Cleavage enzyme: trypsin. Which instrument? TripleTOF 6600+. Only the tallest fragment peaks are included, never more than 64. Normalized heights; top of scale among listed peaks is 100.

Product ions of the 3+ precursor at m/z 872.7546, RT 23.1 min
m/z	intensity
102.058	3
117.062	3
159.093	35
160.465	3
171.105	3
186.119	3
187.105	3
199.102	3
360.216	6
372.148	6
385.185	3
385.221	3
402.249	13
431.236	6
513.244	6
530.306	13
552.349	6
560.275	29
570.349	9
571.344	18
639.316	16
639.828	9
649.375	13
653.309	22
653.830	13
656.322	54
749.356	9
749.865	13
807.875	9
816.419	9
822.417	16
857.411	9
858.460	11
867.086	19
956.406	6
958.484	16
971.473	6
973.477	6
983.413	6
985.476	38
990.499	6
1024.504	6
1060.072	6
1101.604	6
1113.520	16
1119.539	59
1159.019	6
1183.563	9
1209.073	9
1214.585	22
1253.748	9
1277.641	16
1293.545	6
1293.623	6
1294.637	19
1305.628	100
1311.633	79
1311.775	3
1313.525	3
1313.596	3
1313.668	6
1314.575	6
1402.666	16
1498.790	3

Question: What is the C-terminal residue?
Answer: Arginine, i.e. R.

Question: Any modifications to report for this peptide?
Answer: No.

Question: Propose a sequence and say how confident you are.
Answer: HLRELPDEEWPTQYEYQNLR (0.99)

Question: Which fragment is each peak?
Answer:
m/z 1305.628: b10
m/z 1311.633: y10
m/z 1119.539: b9
m/z 656.322: y10^2
m/z 985.476: y7
m/z 159.093: W immonium
m/z 560.275: b9^2
m/z 1214.585: y9
m/z 653.309: b10^2
m/z 867.086: parent-NH3^3
m/z 822.417: y6
m/z 1113.520: y8
m/z 1402.666: b11
m/z 649.375: b5
m/z 402.249: y3
m/z 530.306: y4
m/z 749.356: y11^2
m/z 807.875: b13-NH3^2
m/z 1183.563: y18^2
m/z 431.236: b7^2
m/z 513.244: WPTQ internal
m/z 973.477: b8-NH3
m/z 990.499: b8
m/z 1293.623: y10-H2O
m/z 385.185: WPT internal
m/z 385.221: y3-NH3

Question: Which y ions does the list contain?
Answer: y3, y4, y6, y7, y8, y9, y10, y11 and y18.

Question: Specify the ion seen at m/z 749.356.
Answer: The ion at m/z 749.356 is y11^2, corresponding to the last 11 residues (WPTQYEYQNLR), charge 2+.

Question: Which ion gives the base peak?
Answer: m/z 1305.628 represents b10, namely the first 10 residues (HLRELPDEEW), charge 1+.

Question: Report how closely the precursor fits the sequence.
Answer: The calculated m/z is 872.7541, so the error is +0.6 ppm.